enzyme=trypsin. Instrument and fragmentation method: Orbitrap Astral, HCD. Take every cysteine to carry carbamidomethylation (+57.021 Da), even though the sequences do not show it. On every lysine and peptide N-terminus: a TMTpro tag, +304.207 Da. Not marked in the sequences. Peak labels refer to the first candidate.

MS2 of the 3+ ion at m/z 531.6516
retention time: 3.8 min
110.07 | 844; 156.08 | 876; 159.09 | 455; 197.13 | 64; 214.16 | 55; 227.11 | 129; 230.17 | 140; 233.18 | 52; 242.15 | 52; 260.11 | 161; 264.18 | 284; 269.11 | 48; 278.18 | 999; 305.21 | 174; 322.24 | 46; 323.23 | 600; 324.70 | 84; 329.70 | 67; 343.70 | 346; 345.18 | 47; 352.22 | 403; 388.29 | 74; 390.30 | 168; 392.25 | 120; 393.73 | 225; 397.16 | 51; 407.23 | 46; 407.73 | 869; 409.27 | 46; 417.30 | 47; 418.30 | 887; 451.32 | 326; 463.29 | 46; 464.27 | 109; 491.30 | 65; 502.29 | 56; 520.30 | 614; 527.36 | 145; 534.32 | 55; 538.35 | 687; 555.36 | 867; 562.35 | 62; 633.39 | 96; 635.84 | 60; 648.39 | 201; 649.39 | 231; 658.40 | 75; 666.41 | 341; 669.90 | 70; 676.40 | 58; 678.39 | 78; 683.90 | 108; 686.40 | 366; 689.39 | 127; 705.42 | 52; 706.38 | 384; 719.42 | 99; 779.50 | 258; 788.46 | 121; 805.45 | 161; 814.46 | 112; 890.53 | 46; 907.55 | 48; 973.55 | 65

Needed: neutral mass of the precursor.
M = (m/z − 1.00728) × 3 = 1591.933 Da.

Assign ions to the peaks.
278.18,b2(2+)
418.30,b1
407.73,b4(2+)
555.36,b2
110.07,H immonium
538.35,y2
686.40,b3
343.70,b3(2+)
666.41,y3
451.32,y1
779.50,y4
649.39,y3-NH3
305.21,intact tag
390.30,a1
260.11,internal-MQ
527.36,a2
814.46,b4
464.27,b5(2+)
324.70,y3-H2O(2+)
658.40,a3
214.16,internal-QL-CO
242.15,internal-QL
397.16,internal-HMQ
269.11,internal-HM
907.55,y5
890.53,y5-NH3

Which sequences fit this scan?
LHMQLQSK - 0.99

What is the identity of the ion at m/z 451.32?
m/z 451.32 represents y1, namely the last residue (K), charge 1+.

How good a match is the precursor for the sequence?
The m/z calculates to 531.6528, so the error is -2.2 ppm.

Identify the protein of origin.
Beta-soluble NSF attachment protein (NAPB, Q9H115), residues 71 to 78.

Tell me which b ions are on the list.
b1, b2, b3, b4 and b5.